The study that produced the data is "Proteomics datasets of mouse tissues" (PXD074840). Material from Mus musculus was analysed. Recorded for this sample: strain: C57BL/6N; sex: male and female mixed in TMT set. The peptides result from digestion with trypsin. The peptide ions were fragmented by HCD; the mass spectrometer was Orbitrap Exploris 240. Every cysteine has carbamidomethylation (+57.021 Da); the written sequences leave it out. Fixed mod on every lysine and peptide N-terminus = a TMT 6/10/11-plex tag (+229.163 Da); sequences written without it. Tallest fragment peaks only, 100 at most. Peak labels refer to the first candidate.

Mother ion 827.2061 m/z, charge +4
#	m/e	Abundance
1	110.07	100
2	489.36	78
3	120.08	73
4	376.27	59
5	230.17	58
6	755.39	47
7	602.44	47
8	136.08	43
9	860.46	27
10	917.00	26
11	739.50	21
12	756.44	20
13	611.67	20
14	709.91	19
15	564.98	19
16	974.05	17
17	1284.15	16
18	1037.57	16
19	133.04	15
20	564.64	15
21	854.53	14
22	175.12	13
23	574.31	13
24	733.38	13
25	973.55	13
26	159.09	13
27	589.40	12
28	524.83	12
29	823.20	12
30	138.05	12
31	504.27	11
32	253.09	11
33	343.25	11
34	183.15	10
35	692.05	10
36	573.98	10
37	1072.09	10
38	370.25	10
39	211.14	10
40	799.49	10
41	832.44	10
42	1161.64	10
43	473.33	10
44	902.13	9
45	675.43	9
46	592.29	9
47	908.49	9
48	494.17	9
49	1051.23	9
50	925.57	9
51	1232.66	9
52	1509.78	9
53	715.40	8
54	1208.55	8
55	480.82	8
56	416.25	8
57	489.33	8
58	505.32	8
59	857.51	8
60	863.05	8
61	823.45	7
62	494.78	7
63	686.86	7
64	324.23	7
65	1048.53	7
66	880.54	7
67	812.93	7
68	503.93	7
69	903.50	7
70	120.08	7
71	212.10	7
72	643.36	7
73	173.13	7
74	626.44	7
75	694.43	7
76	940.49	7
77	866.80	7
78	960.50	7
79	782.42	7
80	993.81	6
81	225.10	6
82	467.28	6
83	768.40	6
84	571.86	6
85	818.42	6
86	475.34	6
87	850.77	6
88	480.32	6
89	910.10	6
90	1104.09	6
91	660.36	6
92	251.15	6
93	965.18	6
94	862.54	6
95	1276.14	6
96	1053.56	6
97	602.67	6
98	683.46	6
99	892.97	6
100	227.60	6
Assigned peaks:
- 376.27: y1 +K
- 489.36: y2 +L
- 602.44: y3 +I
- 739.50: y4 +H
- 370.25: y4++
- 854.53: y5 +D
- 925.57: y6 +A
- 1232.66: y8 +CF
- 416.25: b1 +W
- 832.44: b5
- 494.78: b6++ +R
- 686.86: b9++ +WPT
- 1509.78: b10 +H
- 755.39: b10++
- 503.93: b10+++
- 860.46: b12++ +PL
- 573.98: b12+++
- 917.00: b13++ +L
- 611.67: b13+++
- 973.55: b14++ +I
- 1037.57: b15++ +Q
- 692.05: b15+++
- 1284.15: b19++
- 902.13: b20+++ +H
- 908.49: b13-NH3++
- 183.15: PL-CO internal
- 211.14: PL internal
- 225.10: DH-CO internal
- 251.15: HI internal
- 253.09: DH internal
- 324.23: PLL internal
- 494.17: CFAD internal
- 110.07: Imm-H
- 120.08: Imm-F
- 133.04: Imm-C(cam)
- 159.09: Imm-W
- 230.17: cleaved tag
- 504.27: b10+++ iso1
- 574.31: b12+++ iso1
- 974.05: b14++ iso1
Best hit: WSTIDRWPTHPLLIQCFADHILK
P(correct): 0.99
Modifications: only the fixed ones
Monoisotopic mass: 3304.7949 Da
Precursor error: +0.1 ppm
Share of listed intensity explained: 61%
Backbone bonds with an ion: 15 of 22
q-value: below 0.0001
Source protein: Ferrochelatase, mitochondrial (Fech, P22315)
Location: 220-242
Neutral mass: 3304.795 Da
Order taken from the database: S2-D5, W7-T9, P11-L12, C16-F17